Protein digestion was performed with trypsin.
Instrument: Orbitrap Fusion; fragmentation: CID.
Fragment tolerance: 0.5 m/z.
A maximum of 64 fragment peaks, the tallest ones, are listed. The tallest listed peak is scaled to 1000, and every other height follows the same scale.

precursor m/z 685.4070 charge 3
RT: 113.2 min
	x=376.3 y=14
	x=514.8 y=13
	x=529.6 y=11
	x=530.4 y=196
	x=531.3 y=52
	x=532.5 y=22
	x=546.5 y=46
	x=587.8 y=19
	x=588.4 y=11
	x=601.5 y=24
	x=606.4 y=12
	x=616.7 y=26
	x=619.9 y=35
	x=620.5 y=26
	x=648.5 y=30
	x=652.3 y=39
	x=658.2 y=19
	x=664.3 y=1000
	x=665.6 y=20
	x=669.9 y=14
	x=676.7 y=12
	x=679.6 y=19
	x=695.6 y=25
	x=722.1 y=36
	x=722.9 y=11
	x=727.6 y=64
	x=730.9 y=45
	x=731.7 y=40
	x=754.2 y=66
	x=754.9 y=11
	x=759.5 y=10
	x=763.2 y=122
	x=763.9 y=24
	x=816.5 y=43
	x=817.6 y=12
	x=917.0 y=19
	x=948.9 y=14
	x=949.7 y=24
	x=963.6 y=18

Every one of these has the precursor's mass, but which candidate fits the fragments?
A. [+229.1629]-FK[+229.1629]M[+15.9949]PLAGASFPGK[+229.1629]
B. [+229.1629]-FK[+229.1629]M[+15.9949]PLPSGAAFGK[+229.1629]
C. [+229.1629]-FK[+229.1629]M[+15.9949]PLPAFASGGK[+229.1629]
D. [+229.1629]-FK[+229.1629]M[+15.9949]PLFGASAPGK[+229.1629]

Candidate D. The b and y ions that match come to 6 for A, 5 for B, 5 for C and 12 for D.

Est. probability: 0.99
Fragment ions: 530.4 = y3 | 531.3 = y3 13C | 546.5 = b5 2+ | 601.5 = y4 | 619.9 = b6 2+ | 648.5 = b7 2+ | 727.6 = b9 2+ | 763.2 = b10 2+ | 816.5 = y7 | 817.6 = y7 13C